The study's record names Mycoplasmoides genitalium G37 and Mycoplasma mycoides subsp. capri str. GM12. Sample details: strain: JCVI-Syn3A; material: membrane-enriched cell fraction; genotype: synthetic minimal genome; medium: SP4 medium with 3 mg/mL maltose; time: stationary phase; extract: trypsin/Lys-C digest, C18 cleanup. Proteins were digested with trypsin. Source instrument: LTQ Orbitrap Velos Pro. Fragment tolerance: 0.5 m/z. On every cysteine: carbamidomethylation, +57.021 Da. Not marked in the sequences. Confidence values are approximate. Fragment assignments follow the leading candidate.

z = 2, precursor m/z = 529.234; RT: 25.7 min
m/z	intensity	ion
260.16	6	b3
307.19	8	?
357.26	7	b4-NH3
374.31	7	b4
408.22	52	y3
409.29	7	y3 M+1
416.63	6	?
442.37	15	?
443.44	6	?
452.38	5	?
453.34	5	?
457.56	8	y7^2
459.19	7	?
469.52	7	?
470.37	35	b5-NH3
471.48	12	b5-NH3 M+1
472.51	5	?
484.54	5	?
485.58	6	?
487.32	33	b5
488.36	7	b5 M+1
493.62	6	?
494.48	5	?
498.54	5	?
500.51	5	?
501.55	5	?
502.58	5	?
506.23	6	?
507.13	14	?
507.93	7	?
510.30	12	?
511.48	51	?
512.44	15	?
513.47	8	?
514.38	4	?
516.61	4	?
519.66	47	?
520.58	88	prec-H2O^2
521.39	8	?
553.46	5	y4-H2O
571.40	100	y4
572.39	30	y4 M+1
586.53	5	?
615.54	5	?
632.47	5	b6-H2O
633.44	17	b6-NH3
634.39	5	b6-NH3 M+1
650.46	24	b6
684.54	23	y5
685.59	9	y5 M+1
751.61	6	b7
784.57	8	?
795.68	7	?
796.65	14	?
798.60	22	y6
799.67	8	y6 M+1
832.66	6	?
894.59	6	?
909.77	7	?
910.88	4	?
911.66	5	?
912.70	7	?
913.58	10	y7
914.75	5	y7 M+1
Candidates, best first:
* SGDNLYTCK (confidence 0.99)
Modified residues: only the fixed ones
Monoisotopic mass: 1056.4546 Da
Explained intensity: 60%
Bonds covered: 6 of 8
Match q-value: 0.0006
Specificity: one end was not made by the enzyme